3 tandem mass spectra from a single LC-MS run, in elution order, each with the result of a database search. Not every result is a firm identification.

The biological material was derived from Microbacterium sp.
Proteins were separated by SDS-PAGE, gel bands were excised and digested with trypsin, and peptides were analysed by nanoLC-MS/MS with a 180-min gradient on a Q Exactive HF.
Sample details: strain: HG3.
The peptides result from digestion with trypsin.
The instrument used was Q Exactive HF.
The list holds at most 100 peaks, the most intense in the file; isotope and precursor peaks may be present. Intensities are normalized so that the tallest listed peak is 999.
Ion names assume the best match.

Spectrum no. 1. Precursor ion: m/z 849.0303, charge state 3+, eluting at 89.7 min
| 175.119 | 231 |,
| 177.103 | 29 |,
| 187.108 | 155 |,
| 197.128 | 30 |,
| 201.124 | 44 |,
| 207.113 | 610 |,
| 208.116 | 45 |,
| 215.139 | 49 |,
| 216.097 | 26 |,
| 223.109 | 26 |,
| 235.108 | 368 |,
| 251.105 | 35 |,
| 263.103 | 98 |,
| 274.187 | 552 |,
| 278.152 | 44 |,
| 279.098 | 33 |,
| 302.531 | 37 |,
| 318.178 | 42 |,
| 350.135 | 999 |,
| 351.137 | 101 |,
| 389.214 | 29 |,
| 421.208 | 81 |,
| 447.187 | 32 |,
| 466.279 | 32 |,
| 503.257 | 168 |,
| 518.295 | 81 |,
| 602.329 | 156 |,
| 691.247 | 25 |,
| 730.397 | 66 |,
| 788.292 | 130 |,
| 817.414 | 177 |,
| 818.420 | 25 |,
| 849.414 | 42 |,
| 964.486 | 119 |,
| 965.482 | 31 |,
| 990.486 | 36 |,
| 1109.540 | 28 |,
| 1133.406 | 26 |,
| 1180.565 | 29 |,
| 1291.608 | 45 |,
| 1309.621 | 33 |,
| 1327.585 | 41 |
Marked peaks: none made
Leading candidate: no confident match
Measured neutral mass: 2544.069 Da

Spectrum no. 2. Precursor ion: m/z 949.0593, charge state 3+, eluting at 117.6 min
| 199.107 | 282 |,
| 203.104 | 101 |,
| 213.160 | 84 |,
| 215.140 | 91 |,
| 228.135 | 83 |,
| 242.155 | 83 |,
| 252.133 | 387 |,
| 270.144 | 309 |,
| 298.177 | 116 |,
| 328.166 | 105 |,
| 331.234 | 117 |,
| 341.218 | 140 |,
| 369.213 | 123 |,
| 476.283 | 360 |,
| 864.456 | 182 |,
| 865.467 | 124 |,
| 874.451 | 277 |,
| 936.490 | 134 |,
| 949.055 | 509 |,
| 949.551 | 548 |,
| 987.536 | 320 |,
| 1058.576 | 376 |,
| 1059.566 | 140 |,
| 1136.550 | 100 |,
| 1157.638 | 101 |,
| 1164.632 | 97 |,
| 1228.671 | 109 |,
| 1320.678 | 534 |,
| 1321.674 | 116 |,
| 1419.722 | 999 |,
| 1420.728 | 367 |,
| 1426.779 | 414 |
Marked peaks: none made
Leading candidate: none found
Measured neutral mass: 2844.156 Da
A peptide near this m/z would explain some peaks: IAVWEILHNDEVPTAVAIDEAVELAK (3+), giving y3 331.23, y8 874.45, y9 987.54, y10 1058.58, y11 1157.64, y12 1228.67, b12 1419.72, y14 1426.78

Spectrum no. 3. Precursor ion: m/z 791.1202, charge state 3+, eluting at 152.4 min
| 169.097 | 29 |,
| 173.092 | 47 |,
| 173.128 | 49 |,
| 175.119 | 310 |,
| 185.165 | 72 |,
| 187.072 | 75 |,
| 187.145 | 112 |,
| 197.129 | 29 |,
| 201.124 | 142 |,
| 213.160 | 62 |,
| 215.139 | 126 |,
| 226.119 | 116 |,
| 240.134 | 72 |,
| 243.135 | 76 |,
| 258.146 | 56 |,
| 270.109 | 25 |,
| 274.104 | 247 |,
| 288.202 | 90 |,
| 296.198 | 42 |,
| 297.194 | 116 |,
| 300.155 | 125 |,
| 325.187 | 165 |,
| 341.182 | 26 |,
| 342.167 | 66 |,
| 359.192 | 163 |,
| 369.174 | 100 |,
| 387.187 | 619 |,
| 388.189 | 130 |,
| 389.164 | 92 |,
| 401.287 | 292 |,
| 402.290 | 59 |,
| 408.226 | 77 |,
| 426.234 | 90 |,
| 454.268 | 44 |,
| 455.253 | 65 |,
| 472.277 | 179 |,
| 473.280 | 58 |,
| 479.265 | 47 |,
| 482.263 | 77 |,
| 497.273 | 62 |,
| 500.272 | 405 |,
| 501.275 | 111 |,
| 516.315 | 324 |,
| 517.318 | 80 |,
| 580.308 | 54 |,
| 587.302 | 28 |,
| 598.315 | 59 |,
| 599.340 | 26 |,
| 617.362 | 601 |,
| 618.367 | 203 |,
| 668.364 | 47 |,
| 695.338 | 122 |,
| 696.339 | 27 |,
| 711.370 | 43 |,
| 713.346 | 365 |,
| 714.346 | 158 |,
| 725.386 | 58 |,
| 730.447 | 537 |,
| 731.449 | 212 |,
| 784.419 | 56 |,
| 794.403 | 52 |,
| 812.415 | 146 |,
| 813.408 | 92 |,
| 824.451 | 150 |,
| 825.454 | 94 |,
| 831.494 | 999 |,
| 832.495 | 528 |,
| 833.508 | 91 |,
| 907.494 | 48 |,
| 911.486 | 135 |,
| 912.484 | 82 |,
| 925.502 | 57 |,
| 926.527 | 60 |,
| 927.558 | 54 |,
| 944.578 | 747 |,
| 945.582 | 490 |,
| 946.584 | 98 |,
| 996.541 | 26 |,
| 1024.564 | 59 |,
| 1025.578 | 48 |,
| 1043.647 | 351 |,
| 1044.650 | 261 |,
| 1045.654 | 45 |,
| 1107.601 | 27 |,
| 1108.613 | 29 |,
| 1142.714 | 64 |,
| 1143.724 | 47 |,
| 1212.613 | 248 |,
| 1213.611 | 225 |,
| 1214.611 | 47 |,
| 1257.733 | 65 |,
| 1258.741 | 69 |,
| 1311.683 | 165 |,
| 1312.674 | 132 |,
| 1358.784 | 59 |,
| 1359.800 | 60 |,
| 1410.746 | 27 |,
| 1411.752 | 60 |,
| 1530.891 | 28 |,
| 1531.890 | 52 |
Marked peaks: none made
Leading candidate: unknown
Measured neutral mass: 2370.339 Da